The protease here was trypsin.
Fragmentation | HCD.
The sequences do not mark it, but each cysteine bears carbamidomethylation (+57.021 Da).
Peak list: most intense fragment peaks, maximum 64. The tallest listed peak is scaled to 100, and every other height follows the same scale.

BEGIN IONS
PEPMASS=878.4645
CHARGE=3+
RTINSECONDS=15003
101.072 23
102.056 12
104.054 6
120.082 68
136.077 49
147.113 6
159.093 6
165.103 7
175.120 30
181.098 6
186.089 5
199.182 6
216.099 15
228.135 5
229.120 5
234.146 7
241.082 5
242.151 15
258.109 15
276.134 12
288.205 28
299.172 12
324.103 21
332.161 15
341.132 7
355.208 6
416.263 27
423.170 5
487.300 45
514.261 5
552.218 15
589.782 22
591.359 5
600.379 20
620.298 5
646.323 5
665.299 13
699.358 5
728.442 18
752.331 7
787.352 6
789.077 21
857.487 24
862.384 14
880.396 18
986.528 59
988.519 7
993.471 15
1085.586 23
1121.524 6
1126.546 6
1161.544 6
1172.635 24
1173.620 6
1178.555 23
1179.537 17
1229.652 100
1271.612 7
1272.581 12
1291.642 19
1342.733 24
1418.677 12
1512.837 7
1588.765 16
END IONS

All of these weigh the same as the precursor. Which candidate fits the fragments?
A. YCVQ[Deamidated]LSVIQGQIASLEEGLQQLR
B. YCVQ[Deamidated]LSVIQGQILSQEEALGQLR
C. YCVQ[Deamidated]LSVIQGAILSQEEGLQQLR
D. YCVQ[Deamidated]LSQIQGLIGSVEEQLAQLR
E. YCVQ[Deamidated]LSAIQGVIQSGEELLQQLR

D fits best. Matches among the b and y ions: 10 for A, 8 for B, 8 for C, 23 for D and 12 for E.

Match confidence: confident
Annotation:
175.120: y1 +R
288.205: y2 +L
416.263: y3 +Q
487.300: y4 +A
600.379: y5 +L
728.442: y6 +Q
857.487: y7 +E
986.528: y8 +E
1085.586: y9 +V
1172.635: y10 +S
1229.652: y11 +G
1342.733: y12 +I
1512.837: y14 +GL
324.103: b2 +YC
423.170: b3 +V
552.218: b4 +Q[Deamidated]
665.299: b5 +L
752.331: b6 +S
880.396: b7 +Q
993.471: b8 +I
1121.524: b9 +Q
1178.555: b10 +G
1291.642: b11 +L
862.384: b7-H2O
1161.544: b10-NH3
186.089: int. QG
216.099: int. SQ
229.120: int. VQ[Deamidated]
242.151: int. QI
258.109: int. EQ
299.172: int. IQG
101.072: imm(Q)
102.056: imm(E)
136.077: imm(Y)